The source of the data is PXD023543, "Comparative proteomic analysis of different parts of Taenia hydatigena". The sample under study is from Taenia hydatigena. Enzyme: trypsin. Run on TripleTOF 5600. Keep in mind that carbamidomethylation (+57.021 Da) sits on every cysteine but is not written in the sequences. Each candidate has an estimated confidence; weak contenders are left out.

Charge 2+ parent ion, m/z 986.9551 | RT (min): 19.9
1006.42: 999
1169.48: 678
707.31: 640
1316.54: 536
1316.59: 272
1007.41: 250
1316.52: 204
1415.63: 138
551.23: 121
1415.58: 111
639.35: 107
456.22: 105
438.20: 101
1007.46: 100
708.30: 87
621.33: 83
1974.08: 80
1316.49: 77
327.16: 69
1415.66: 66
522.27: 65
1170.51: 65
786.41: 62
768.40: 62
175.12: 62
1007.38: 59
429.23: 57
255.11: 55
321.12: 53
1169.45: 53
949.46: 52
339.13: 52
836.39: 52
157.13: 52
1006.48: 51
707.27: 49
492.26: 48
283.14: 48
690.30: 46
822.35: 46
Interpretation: AIQGSTVFYPSDGVSCER - 0.90
Modified residues: only the fixed ones
Elemental formula: C84H129N23O30S
Precursor error: -2.0 ppm
Share of listed intensity explained: 59%
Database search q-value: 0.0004
Neutral mass: 1971.896 Da
Order not fixed by the main ion series: A1-T6, P10-S11, G13-V14, S15-E17
What each peak is:
mz,ion
157.13,a2
175.12,y1
551.23,y4
639.35,b7-18
690.30,y6-17
707.31,y6
786.41,b8-18
822.35,y7
1006.42,y9
1169.48,y10
1316.54,y11
1415.63,y12